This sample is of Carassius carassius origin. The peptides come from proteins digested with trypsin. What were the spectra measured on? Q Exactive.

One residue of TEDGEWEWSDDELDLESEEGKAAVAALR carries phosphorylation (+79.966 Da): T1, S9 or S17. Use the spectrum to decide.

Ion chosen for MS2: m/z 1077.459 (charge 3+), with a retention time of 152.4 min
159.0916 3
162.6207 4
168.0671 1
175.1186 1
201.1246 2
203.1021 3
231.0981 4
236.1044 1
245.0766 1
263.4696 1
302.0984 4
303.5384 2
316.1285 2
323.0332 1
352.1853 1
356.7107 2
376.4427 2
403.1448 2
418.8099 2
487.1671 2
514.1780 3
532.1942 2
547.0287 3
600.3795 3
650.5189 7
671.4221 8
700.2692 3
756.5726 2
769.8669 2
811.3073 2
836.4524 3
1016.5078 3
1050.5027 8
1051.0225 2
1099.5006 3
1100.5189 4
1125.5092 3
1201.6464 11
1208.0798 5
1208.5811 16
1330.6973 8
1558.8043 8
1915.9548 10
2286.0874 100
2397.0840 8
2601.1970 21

With the modification at S9, the peptide reads TEDGEWEWS(+79.97)DDELDLESEEGKAAVAALR. The evidence from b2 at 231.0981, b5 at 532.1942 and y20²⁺ at 1099.5006 fits S9 and not T1. Putting the modification on S9 matches y12 at 1201.6464, y15 at 1558.8043 and y18 at 1915.9548; putting it on S17 does not.

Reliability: 99%
Annotated peaks: 175.1186 = y1 | 600.3795 = y6 | 671.4221 = y7 | 1201.6464 = y12 | 1330.6973 = y13 | 1558.8043 = y15 | 836.4524 = y16²⁺ | 1915.9548 = y18 | 1099.5006 = y20²⁺ | 231.0981 = b2 | 403.1448 = b4 | 532.1942 = b5 | 1050.5027 = y20-H3PO4²⁺ | 2286.0874 = y21-H3PO4 | 1208.0798 = y22-H3PO4²⁺ | 2601.1970 = y23-H3PO4 | 514.1780 = b5-H2O | 700.2692 = b6-H2O | 203.1021 = a2 | 245.0766 = int. ED | 302.0984 = int. EDG | 316.1285 = int. EW | 159.0916 = immonium W